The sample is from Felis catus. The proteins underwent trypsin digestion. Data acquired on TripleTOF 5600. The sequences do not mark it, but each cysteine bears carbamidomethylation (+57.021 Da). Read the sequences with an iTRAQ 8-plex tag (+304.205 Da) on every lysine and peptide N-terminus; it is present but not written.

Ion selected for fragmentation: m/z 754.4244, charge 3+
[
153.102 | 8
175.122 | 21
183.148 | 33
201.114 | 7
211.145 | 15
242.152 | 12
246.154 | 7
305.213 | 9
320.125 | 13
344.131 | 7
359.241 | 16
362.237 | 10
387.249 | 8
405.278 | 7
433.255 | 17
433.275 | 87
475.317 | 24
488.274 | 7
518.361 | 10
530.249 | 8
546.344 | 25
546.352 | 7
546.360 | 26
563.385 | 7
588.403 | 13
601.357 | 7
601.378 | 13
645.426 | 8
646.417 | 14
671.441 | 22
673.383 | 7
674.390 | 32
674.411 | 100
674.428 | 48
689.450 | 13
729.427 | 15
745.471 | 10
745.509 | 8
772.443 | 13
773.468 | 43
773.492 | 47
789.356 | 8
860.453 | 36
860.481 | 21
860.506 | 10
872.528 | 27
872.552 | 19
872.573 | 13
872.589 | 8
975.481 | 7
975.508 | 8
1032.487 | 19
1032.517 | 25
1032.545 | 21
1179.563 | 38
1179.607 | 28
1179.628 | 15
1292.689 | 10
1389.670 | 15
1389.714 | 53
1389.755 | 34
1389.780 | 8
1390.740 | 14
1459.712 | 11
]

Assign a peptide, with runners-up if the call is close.
QLQVVPLFGDMQIELAR
Probability correct: 99%

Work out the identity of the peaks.
y1 = 175.122, y2 = 246.154, y3 = 359.241, y4 = 488.274, y5 = 601.357, y6 = 729.427, y7 = 860.453, y8 = 975.481, y9 = 1032.517, y10 = 1179.563, y11 = 1292.689, y12 = 1389.714, b1 = 433.275, b2 = 546.352, b3 = 674.411, b4 = 773.492, b5 = 872.552, a1 = 405.278, a2 = 518.361, a3 = 646.417, internal PL-CO = 183.148, internal PL = 211.145, internal FGD = 320.125, cleaved tag = 305.213

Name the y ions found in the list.
y1, y2, y3, y4, y5, y6, y7, y8, y9, y10, y11 and y12.

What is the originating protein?
Cytoplasmic FMR1-interacting protein (CYFIP2, A0ABI7WWW9), residues 358 to 374 (shared; other genes: 1).

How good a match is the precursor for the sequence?
The error is -1.9 ppm, given a calculated m/z of 754.4258.

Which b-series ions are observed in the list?
b1, b2, b3, b4 and b5.